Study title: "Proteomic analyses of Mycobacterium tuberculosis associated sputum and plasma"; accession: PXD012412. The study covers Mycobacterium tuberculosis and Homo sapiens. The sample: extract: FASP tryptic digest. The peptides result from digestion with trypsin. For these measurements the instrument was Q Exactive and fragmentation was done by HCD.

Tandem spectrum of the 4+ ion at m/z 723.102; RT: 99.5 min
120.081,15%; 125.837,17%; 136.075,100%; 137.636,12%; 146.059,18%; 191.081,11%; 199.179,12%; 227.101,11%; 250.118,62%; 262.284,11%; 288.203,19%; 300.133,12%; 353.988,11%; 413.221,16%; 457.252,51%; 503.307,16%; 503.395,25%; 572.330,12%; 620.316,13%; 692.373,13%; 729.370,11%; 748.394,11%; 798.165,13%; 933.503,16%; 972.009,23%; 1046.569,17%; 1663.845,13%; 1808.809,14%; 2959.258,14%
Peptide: NYPENTYYSNFISHLANIKYPGQR
Posterior probability: 0.60
Neutral mass: 2888.379 Da
Assigned peaks:
120.081 → Imm-F
136.075 → Imm-Y
227.101 → internal-PE
250.118 → a2
457.252 → y4
620.316 → y5
692.373 → y12++
1046.569 → y9